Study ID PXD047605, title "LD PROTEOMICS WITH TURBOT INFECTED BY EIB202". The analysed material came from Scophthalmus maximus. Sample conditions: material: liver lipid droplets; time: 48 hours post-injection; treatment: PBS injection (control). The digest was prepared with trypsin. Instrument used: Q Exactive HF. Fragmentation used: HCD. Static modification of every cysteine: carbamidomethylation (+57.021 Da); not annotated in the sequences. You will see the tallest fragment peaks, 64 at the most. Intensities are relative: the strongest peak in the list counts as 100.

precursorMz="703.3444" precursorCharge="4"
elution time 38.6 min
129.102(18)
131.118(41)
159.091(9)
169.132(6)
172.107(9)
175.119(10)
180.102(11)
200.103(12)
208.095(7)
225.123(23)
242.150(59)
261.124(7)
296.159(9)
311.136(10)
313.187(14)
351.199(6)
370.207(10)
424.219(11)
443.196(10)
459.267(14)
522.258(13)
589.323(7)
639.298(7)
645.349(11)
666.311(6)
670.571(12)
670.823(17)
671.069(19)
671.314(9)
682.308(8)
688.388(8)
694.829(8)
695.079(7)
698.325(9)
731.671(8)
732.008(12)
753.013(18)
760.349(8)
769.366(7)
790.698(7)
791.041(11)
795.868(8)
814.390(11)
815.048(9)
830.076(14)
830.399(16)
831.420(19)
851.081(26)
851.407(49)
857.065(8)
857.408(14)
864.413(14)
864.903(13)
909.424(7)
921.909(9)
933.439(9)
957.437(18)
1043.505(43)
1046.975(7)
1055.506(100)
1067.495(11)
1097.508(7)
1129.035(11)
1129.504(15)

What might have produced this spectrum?
- LQQALM[Oxidation]PVADHATCSKPDWWGGAVR (confidence 0.99)

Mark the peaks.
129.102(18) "unknown"
131.118(41) "unknown"
159.091(9) "immonium W"
169.132(6) "unknown"
172.107(9) "int QA-CO"
175.119(10) "y1"
180.102(11) "unknown"
200.103(12) "int QA"
208.095(7) "unknown"
225.123(23) "b2-NH3"
242.150(59) "b2"
261.124(7) "int LM[Oxidation]"
296.159(9) "unknown"
311.136(10) "unknown"
313.187(14) "int QAL"
351.199(6) "unknown"
370.207(10) "b3"
424.219(11) "b4-NH3"
443.196(10) "unknown"
459.267(14) "y5"
522.258(13) "y9²⁺"
589.323(7) "unknown"
639.298(7) "unknown"
645.349(11) "y6"
666.311(6) "unknown"
670.571(12) "unknown"
670.823(17) "unknown"
671.069(19) "unknown"
671.314(9) "unknown"
682.308(8) "unknown"
688.388(8) "unknown"
694.829(8) "unknown"
695.079(7) "unknown"
698.325(9) "unknown"
731.671(8) "unknown"
732.008(12) "unknown"
753.013(18) "y20³⁺"
760.349(8) "y13²⁺"
769.366(7) "unknown"
790.698(7) "y21³⁺"
791.041(11) "unknown"
795.868(8) "y14²⁺"
814.390(11) "y22³⁺"
815.048(9) "unknown"
830.076(14) "unknown"
830.399(16) "unknown"
831.420(19) "y7"
851.081(26) "unknown"
851.407(49) "unknown"
857.065(8) "y23³⁺"
857.408(14) "unknown"
864.413(14) "y15²⁺"
864.903(13) "unknown"
909.424(7) "unknown"
921.909(9) "y16²⁺"
933.439(9) "unknown"
957.437(18) "y17²⁺"
1043.505(43) "y9"
1046.975(7) "y19-NH3²⁺"
1055.506(100) "y19²⁺"
1067.495(11) "unknown"
1097.508(7) "unknown"
1129.035(11) "y20²⁺"
1129.504(15) "unknown"

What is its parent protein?
Elastase 3 like (ela3l, A0A8D3A538), residues 255 to 279.